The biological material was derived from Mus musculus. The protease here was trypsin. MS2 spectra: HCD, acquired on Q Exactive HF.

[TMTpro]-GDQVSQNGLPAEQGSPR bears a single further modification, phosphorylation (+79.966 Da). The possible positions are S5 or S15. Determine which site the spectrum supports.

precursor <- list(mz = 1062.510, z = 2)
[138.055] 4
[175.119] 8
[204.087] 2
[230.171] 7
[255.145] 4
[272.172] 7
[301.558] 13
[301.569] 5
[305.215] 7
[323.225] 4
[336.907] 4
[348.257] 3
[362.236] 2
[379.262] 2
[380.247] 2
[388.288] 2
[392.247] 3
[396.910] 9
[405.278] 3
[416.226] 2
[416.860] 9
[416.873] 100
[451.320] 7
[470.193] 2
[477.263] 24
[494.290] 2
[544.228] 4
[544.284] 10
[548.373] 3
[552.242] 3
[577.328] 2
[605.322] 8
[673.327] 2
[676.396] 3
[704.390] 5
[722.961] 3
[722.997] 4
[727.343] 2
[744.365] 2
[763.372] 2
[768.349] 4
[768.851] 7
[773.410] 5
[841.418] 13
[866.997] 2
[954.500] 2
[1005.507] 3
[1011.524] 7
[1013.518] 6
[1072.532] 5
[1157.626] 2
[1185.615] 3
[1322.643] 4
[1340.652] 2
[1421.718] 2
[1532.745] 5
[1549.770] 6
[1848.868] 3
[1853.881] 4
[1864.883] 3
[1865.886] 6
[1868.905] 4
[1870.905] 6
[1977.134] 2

The position is S5, as in [TMTpro]-GDQVS[Phospho]QNGLPAEQGSPR. What is seen for y5 at 544.284, y8 at 841.418 and y10 at 1011.524 fits S5 and does not fit S15.

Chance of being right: 0.99
Fragment annotation:
175.119 → y1
255.145 → y2-NH3
272.172 → y2
305.215 → cleaved tag
362.236 → b1
416.226 → y4
477.263 → b2
544.284 → y5
577.328 → a3
605.322 → b3
673.327 → y6
676.396 → a4
704.390 → b4
727.343 → y7-NH3
744.365 → y7
773.410 → b5-H3PO4
841.418 → y8
954.500 → y9
1011.524 → y10
1013.518 → p-H3PO4 2+
1072.532 → b8-H3PO4
1185.615 → b9-H3PO4
1322.643 → y13-H3PO4
1421.718 → y14-H3PO4
1549.770 → y15-H3PO4